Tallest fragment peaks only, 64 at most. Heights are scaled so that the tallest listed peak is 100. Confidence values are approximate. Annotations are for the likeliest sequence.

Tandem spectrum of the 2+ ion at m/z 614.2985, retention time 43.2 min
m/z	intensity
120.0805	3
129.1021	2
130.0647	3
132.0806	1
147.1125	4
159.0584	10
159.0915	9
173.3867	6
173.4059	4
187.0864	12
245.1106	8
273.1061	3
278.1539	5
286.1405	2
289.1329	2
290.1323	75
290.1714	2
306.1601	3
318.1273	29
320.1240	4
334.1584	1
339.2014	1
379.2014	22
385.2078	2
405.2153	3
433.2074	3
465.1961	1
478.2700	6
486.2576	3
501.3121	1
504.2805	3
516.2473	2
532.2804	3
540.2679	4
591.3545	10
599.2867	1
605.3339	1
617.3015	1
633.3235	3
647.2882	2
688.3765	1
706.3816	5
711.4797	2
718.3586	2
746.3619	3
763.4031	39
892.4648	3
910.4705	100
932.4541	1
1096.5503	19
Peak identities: [(147.11, "y1"), (278.15, "y2"), (379.20, "y3"), (478.27, "y4"), (591.35, "y5"), (706.38, "y6"), (763.40, "y7"), (910.47, "y8"), (1096.55, "y9"), (318.13, "b2"), (465.20, "b3"), (129.10, "y1-H2O"), (688.38, "y6-H2O"), (892.46, "y8-H2O"), (540.27, "y9-NH3²⁺"), (290.13, "a2"), (286.14, "int. GDL"), (306.16, "int. WF-CO"), (320.12, "int. FGD"), (334.16, "int. WF"), (385.21, "int. GDLV"), (433.21, "int. FGDL"), (120.08, "imm F"), (159.09, "imm W")]
Sequence: MWFGDLVTMK
Reliability: 0.99
Formula: C57H86N12O14S2 | Calculated monoisotopic mass: 1226.5828 Da | Precursor error: -0.3 ppm | Cleavages seen: 9 of 9 | Precursor neutral mass: 1226.582 Da | Order taken from the database: none

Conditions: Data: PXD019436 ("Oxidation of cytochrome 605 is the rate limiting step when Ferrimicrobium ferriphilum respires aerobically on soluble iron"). Source organism: Ferrimicrobium acidiphilum DSM 19497. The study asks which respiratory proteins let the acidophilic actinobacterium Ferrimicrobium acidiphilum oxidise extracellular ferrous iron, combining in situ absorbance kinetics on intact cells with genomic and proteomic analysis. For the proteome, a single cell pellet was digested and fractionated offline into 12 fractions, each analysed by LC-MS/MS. Conditions of this sample: run type: fraction series; strain: DSM 19497; material: cells; fraction: basic reverse phase fraction 04. Protease: trypsin. The instrument was Orbitrap Fusion, and the fragmentation method was HCD.